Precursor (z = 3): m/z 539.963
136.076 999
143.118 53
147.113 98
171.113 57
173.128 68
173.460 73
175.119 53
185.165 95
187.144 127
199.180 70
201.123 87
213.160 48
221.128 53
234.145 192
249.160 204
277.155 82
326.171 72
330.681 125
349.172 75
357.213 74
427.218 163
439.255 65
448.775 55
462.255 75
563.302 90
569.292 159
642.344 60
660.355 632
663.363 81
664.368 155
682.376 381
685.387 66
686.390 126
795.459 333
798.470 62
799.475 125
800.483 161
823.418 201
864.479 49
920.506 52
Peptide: KDLPDILYPTLDSK
Posterior probability: 0.99
Modified residues: none | Theoretical neutral mass: 1616.8661 Da | Share of listed intensity explained: 73% | Bonds covered: 10 of 13 | Measured neutral mass: 1616.867 Da | Residues the ladder does not order: K1-L3, P4-D5
Explained peaks: [(136.076, "imm(Y)"), (147.113, "y1"), (234.145, "y2"), (249.160, "int(LY-CO)"), (277.155, "int(LY)"), (326.171, "int(DLP)"), (330.681, "y6++"), (349.172, "y3"), (357.213, "b3"), (427.218, "int(PTLD)"), (439.255, "int(LPDI)"), (462.255, "y4"), (563.302, "y5"), (569.292, "b5"), (642.344, "y6-H2O"), (660.355, "y6"), (664.368, "b6-H2O"), (682.376, "b6"), (795.459, "b7"), (823.418, "y7")]

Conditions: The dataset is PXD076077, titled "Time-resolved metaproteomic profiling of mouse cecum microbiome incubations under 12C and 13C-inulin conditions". Cecal microbial cells incubated anaerobically at 37 °C in 10-fold diluted Gifu medium with 4 g/l inulin or U-13C-inulin; proteins trypsin-digested; label-free DDA LC-MS/MS on Orbitrap Fusion. Enzyme: trypsin. MS2 spectra: HCD, acquired on Orbitrap Fusion.